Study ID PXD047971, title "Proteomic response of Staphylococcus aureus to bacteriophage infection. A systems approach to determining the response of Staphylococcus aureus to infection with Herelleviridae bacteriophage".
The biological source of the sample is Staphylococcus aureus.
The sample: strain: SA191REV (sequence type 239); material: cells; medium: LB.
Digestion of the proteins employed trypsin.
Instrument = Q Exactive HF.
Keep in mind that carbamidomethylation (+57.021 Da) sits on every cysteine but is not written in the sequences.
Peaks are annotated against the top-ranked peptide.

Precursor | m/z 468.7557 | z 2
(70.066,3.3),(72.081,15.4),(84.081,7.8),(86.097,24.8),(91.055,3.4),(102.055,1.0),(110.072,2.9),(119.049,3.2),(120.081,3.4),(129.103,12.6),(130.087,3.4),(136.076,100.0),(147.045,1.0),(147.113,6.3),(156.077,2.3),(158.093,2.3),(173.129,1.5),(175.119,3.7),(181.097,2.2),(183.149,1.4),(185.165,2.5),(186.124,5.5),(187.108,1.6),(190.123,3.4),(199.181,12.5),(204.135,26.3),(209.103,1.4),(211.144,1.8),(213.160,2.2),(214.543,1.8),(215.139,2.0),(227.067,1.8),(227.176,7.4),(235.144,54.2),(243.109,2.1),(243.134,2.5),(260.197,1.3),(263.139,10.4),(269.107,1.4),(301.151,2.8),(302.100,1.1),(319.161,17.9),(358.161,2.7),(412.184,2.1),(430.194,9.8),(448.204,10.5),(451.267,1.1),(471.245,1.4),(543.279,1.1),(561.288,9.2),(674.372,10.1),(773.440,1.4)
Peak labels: 72.081 is immonium V; 84.081 is immonium K-NH3; 86.097 is immonium L/I; 102.055 is immonium E; 129.103 is y1-H2O+; 130.087 is y1-NH3+; 136.076 is immonium Y; 147.113 is y1+; 185.165 is VL-CO internal; 186.124 is y2-H2O+; 187.108 is y2-NH3+; 199.181 is LL-CO internal; 204.135 is y2+; 213.160 is VL internal; 215.139 is LE-CO internal; 227.176 is LL internal; 235.144 is a2+; 243.134 is LE internal; 263.139 is b2+; 301.151 is y3-H2O+; 302.100 is EN[Deamidated]G internal; 319.161 is y3+; 358.161 is LEN[Deamidated] internal; 430.194 is y4-H2O+; 448.204 is y4+; 471.245 is LLEN[Deamidated] internal; 543.279 is y5-H2O+; 561.288 is y5+; 674.372 is y6+; 773.440 is y7+
Suggested sequence: YVLLEN[Deamidated]GK
Reliability: 99%
Mods: deamidation on N6
Elemental formula: C43H69N9O14
Monoisotopic mass: 935.4964 Da
Cleavages seen: 7 of 7
Species: Staphylococcus aureus
Measured neutral mass: 935.497 Da
Stretches of unproven order: none